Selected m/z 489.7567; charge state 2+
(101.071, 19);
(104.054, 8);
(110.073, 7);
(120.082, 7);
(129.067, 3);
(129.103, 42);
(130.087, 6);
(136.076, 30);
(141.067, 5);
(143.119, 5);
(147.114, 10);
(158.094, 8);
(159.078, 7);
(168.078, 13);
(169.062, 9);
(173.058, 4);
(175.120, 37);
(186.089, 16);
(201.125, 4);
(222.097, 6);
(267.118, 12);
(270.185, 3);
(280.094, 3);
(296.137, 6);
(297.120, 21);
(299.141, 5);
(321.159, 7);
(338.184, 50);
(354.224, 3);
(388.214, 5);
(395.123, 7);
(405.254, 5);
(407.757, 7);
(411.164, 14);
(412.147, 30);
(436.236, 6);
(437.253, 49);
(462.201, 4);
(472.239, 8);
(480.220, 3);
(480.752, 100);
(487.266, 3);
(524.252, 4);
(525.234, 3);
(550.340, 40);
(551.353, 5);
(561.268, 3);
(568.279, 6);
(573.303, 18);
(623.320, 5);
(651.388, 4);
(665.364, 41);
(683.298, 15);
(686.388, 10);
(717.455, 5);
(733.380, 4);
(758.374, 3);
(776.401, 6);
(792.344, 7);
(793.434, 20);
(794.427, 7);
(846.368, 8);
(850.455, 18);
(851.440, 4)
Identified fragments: 101.07: a1+ | 136.08: Y immonium | 158.09: a2+ | 168.08: b2-H2O+ | 169.06: b2-NH3+ | 175.12: y1+ | 186.09: b2+ | 296.14: b3-H2O+ | 297.12: b3-NH3+ | 321.16: y2-NH3+ | 338.18: y2+ | 388.21: y6-H2O++ | 411.16: b4-H2O+ | 412.15: b4-NH3+ | 437.25: y3+ | 480.75: parent-H2O++ | 524.25: b5-H2O+ | 525.23: b5-NH3+ | 550.34: y4+ | 623.32: b6-H2O+ | 665.36: y5+ | 776.40: y6-NH3+ | 793.43: y6+ | 850.46: y7+
Proposed peptide: QGQDLVYR
Reliability: almost certain
Modified residues: none
Explained intensity: 66%
Backbone bonds with an ion: 7 of 7
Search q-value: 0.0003
From protein: Chaperone protein DnaJ (dnaJ, A0A4P6HJZ5)
Location: 259-266
Observed mass: 977.499 Da

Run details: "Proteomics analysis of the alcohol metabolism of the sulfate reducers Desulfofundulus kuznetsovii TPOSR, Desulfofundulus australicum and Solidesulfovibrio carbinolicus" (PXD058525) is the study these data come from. Sample conditions: material: cells; genotype: wild type; treatment: electron donor: methanol; dose: 20 mM; medium: sulfate basal medium with cobalt and vitamin B12; time: mid-exponential phase. The sample was digested using trypsin. Instrument used: Orbitrap Exploris 480. Fragmentation used: HCD.